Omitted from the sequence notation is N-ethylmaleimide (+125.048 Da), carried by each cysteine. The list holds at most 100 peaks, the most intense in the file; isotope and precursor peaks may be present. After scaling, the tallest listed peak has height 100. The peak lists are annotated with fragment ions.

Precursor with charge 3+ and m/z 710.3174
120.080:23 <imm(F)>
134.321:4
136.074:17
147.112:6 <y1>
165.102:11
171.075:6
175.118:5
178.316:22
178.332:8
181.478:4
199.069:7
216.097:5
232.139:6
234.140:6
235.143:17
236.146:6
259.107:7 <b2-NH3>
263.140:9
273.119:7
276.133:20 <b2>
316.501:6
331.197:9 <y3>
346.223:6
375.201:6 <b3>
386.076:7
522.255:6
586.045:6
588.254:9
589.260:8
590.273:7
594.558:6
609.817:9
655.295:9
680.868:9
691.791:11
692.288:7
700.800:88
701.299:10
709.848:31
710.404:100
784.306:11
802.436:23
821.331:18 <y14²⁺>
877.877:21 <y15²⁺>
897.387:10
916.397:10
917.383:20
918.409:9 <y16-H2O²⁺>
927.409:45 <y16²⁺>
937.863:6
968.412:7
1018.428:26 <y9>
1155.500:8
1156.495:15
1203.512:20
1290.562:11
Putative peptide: FQVLNQDEHDEENEAPSK
Est. probability: 90%
Alternative assignments: nothing close
Mods: none | Monoisotopic mass: 2127.9345 Da | Mass error: -1.9 ppm | Bond coverage: 6 of 17 | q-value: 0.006 | Organism: Rhodotorula toruloides | Observed mass: 2127.930 Da | Order taken from the database: F1-Q2, N5-H9, D10-A15, P16-S17

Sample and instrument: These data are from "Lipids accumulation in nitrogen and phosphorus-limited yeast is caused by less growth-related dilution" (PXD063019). Species in the dataset: Yarrowia lipolytica and Rhodotorula toruloides. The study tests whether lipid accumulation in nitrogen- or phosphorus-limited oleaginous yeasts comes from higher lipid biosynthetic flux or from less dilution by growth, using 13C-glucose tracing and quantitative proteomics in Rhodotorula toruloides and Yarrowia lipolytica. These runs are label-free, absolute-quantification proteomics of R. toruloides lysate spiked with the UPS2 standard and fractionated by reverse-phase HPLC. Sample conditions: strain: IFO0880; material: cells; method: label-free data-dependent acquisition, Orbitrap Fusion Lumos. Peptides were generated by digestion with trypsin. The fragments were produced by HCD.